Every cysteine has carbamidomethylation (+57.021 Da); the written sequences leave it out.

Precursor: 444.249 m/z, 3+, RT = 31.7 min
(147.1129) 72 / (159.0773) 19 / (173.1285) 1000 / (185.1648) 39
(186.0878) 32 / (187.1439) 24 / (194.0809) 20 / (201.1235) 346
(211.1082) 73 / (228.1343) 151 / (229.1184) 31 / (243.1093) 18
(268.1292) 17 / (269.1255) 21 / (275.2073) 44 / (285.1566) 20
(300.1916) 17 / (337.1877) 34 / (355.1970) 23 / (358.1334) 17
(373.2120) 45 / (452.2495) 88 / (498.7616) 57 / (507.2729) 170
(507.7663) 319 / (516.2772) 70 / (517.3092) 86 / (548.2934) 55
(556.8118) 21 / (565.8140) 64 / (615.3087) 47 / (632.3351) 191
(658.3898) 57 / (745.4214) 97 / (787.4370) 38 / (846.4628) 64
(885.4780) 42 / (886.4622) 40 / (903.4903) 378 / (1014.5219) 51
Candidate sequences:
  SLVQGTIDNQKK (confidence 0.99)
Modified residues: none
Formula: C56H99N17O20
Calculated monoisotopic mass: 1329.7252 Da
Matched intensity: 89%
Species: Ramazzottius varieornatus
Measured neutral mass: 1329.725 Da
Order not fixed by the main ion series: S1-L2, N9-Q10
Peak annotations: y(1) 147.1129, y(2) 275.2073, y(4) 517.3092, y(5) 632.3351, y(6) 745.4214, y(6)(2+) 373.2120, y(7) 846.4628, y(8) 903.4903, y(8)(2+) 452.2495, y(9)(2+) 516.2772, y(10)(2+) 565.8140, b(2) 201.1235, b(3) 300.1916, y(5)-NH3 615.3087, y(8)-H2O 885.4780, y(8)-NH3 886.4622, y(9)-NH3 1014.5219, y(9)-H2O(2+) 507.2729, y(9)-NH3(2+) 507.7663, y(10)-H2O(2+) 556.8118, a(2) 173.1285, int. GT 159.0773, int. QG 186.0878, int. VQ 228.1343, int. ID 229.1184, int. NQ 243.1093, int. VQG 285.1566, int. DNQ 358.1334

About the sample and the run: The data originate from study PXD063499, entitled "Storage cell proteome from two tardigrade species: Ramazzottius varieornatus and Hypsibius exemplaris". The study covers Ramazzottius varieornatus and Hypsibius exemplaris. Conditions of this sample: material: storage cells; treatment: starved 48 h. The proteins were cleaved with trypsin. Data were collected with HCD fragmentation on Orbitrap Exploris 480.